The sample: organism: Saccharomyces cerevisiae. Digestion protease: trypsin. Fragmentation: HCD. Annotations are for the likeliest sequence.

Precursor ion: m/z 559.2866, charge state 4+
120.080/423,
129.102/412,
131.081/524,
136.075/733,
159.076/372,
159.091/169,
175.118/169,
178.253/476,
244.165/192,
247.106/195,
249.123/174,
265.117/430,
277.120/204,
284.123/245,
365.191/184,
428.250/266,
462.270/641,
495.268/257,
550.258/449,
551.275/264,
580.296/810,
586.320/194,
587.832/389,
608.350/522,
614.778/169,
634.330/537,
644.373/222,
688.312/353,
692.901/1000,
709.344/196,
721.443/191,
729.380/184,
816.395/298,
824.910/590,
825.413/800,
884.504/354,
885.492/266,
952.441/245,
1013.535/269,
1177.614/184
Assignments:
* 120.080 = immonium F
* 129.102 = y1-H2O+
* 131.081 = a2+
* 136.075 = immonium Y
* 159.076 = b2+
* 244.165 = y2+
* 365.191 = int(INH)
* 428.250 = int(ADKI)
* 495.268 = y4+
* 580.296 = y9-NH3++
* 586.320 = b6+
* 608.350 = y5+
* 721.443 = y6+
* 816.395 = y14-NH3++
* 824.910 = y14++
* 825.413 = y14++ iso1
* 884.504 = y7+
* 1013.535 = y8+
Hits:
1. SAADKIPGGNFYEYLINHPK | probable
Chemical formula: C103H152N26O30
Calculated monoisotopic mass: 2233.1168 Da
Error: +0.2 ppm
Matched intensity: 51%
Bonds covered: 8 of 19
Precursor neutral mass: 2233.117 Da
Order not fixed by the main ion series: S1-A2, A3-I6, P7-Y12, N17-H18, P19-K20